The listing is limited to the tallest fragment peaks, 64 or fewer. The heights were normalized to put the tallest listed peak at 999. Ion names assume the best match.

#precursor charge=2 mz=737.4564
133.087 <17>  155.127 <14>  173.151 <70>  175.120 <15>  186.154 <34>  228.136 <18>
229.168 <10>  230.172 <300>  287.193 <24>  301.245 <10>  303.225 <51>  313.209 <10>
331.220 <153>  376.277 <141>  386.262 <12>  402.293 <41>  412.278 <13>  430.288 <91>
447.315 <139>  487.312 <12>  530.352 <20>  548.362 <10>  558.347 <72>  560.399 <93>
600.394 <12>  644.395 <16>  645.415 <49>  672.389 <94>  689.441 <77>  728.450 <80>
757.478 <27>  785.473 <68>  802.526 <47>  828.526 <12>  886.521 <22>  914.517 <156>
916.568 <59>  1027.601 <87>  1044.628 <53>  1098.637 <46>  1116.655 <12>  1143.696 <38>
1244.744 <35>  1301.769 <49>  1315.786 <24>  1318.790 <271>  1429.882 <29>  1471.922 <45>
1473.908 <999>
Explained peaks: int VQ 228.136, cleaved tag 230.172, a1+ 303.225, b1+ 331.220, y1+ 376.277, a2+ 402.293, b2-H2O+ 412.278, b2+ 430.288, y2+ 447.315, a3+ 530.352, b3+ 558.347, y3+ 560.399, a4+ 644.395, b4+ 672.389, y4+ 689.441, precursor-H2O++ 728.450, a5+ 757.478, b5+ 785.473, y5+ 802.526, a6+ 886.521, b6+ 914.517, y6+ 916.568, b7+ 1027.601, y7+ 1044.628, b8+ 1098.637, y8+ 1143.696, precursor+ 1473.908
Ranking:
1. (+229.16)-TVQNLEIAK(+229.16)	99%
PTMs: a TMT 6/10/11-plex tag on the N-terminus and a TMT 6/10/11-plex tag on K9 | Error: +1.0 ppm | Share of listed intensity explained: 79% | Backbone bonds with an ion: 8 of 8 | Source protein: Large ribosomal subunit protein uL3 (rplC, Q0K619) | Taxon: Cupriavidus necator | Neutral mass: 1472.898 Da | Order taken from the database: none

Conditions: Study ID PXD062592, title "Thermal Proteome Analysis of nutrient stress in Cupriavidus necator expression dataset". Organism of origin: Cupriavidus necator H16. The digest was prepared with trypsin. Instrument for these spectra: Q Exactive. The software merged each recognised isotope cluster into one peak at charge 1.